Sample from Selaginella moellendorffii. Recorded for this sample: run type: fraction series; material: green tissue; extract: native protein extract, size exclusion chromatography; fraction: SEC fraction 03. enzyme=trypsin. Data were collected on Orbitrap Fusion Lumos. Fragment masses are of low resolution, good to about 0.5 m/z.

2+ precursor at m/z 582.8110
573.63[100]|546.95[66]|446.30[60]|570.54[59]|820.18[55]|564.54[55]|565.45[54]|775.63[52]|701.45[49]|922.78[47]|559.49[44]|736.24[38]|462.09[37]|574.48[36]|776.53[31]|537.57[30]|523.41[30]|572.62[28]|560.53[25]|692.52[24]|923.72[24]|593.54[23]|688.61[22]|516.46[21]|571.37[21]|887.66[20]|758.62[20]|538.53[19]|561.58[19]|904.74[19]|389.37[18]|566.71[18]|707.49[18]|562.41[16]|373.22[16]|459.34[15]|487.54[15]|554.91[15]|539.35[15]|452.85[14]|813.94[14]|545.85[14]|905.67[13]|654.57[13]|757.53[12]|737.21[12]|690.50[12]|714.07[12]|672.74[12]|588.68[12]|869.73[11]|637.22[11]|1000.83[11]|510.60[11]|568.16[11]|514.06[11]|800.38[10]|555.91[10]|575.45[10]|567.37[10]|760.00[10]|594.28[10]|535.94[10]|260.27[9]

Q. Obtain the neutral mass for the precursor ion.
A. First m/z − 1.00728, then × 2: 1163.607 Da.

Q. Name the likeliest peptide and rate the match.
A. ELFSEIGELK
P(correct): 99%
Lower-ranked matches: -

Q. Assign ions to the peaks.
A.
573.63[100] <p-H2O 2+>|546.95[66] <?>|446.30[60] <y4>|570.54[59] <?>|820.18[55] <?>|564.54[55] <?>|565.45[54] <?>|775.63[52] <y7>|701.45[49] <b6-H2O>|922.78[47] <y8>|559.49[44] <y5>|736.24[38] <?>|462.09[37] <y8 2+>|574.48[36] <?>|776.53[31] <?>|537.57[30] <?>|523.41[30] <?>|572.62[28] <?>|560.53[25] <?>|692.52[24] <?>|923.72[24] <y8 M+1>|593.54[23] <?>|688.61[22] <y6>|516.46[21] <?>|571.37[21] <?>|887.66[20] <b8-H2O>|758.62[20] <b7-H2O or y7-NH3>|538.53[19] <?>|561.58[19] <?>|904.74[19] <?>|389.37[18] <y3>|566.71[18] <?>|707.49[18] <?>|562.41[16] <?>|373.22[16] <?>|459.34[15] <b4-H2O>|487.54[15] <?>|554.91[15] <?>|539.35[15] <?>|452.85[14] <?>|813.94[14] <?>|545.85[14] <?>|905.67[13] <?>|654.57[13] <?>|757.53[12] <y7-H2O>|737.21[12] <?>|690.50[12] <?>|714.07[12] <?>|672.74[12] <?>|588.68[12] <?>|869.73[11] <?>|637.22[11] <?>|1000.83[11] <?>|510.60[11] <?>|568.16[11] <?>|514.06[11] <?>|800.38[10] <?>|555.91[10] <?>|575.45[10] <?>|567.37[10] <?>|760.00[10] <?>|594.28[10] <?>|535.94[10] <?>|260.27[9] <y2>

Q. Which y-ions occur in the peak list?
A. y2, y3, y4, y5, y6, y7 and y8.

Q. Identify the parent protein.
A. RRM domain-containing protein (SELMODRAFT_402061, D8QPG5), residues 28 to 37; it is shared, with other genes numbering 2.